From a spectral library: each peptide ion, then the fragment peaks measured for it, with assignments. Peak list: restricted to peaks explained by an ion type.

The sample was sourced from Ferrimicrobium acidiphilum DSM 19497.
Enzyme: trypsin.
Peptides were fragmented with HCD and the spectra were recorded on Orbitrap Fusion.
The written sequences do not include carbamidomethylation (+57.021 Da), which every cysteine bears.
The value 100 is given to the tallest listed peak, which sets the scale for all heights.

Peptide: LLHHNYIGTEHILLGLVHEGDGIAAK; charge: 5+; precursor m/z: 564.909
199.181  76 <a2>;
218.150  7 <y2>;
227.176  54 <b2>;
251.150  5 <b4^2>;
284.198  4 <int(LLG)>;
289.187  7 <y3>;
308.172  5 <b5^2>;
364.236  5 <b3>;
389.704  29 <b6^2>;
439.224  12 <b11^3>;
439.558  13 <b11^3 M+1>;
446.246  8 <b7^2>;
449.226  26 <y9^2>;
459.294  6 <y5>;
498.761  5 <y10^2>;
501.296  5 <b4>;
548.312  10 <y16^3>;
561.507  7 <parent-NH3^5>;
561.708  8 <parent-NH3^5 M+1>;
561.908  8 <parent-NH3^5 M+2>;
583.813  23 <y12^2>;
589.803  5 <b10^2>;
590.304  5 <b10^2 M+1>;
615.333  22 <b5>;
625.007  5 <y18^3>;
625.342  7 <y18^3 M+1>;
631.343  21 <y7>;
640.356  31 <y13^2>;
644.020  65 <y19^3>;
644.352  100 <y19^3 M+1>;
658.332  32 <b11^2>;
681.714  29 <y20^3>;
696.897  48 <y14^2>;
714.874  9 <b12^2>;
736.065  4 <y21^3>;
736.401  9 <y21^3 M+1>;
753.439  14 <y15^2>;
760.385  30 <y8>;
771.414  6 <b13^2>;
771.917  8 <b13^2 M+1>;
778.402  25 <b6>;
807.090  11 <b22^3>;
819.768  6 <y23^3>;
820.105  12 <y23^3 M+1>;
856.469  14 <b15^2>;
856.966  16 <b15^2 M+1>;
897.444  22 <y9>;
913.013  6 <b16^2>;
913.512  7 <b16^2 M+1>;
996.510  5 <y10>;
1166.613  5 <y12>;
1178.591  10 <b10>
Conf.: 99%

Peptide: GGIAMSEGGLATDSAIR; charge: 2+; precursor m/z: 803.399
175.091  1 <int(AM-CO)>;
175.119  5 <y1>;
200.139  3 <a3>;
203.085  2 <int(AM)>;
228.135  18 <b3>;
271.177  5 <y2-NH3>;
288.204  2 <y2>;
299.172  21 <b4>;
359.238  2 <y3>;
402.218  9 <a5>;
430.213  11 <b5>;
446.274  9 <y4>;
489.251  3 <a6>;
499.236  3 <b6-H2O>;
517.247  6 <b6>;
561.301  8 <y5>;
579.797  2 <y12-H2O^2>;
588.803  3 <y12^2>;
618.294  3 <a7>;
628.280  5 <b7-H2O>;
646.292  6 <b7>;
654.320  7 <y13^2>;
662.350  20 <y6>;
680.833  4 <y14-H2O^2>;
685.301  1 <b8-H2O>;
689.837  5 <y14^2>;
703.312  2 <b8>;
715.376  1 <y7-H2O>;
733.387  38 <y7>;
760.331  4 <b9>;
794.397  11 <parent-H2O^2>;
845.420  3 <a10>;
846.469  11 <y8>;
855.409  3 <b10-H2O>;
873.423  5 <b10>;
903.492  24 <y9>;
943.484  2 <y10-NH3>;
944.453  5 <b11>;
960.515  78 <y10>;
1045.501  2 <b12>;
1071.541  3 <y11-H2O>;
1089.557  38 <y11>;
1158.576  6 <y12-H2O>;
1176.588  100 <y12>;
1307.631  42 <y13>;
1378.668  11 <y14>;
1431.688  2 <b16>
Conf.: 99%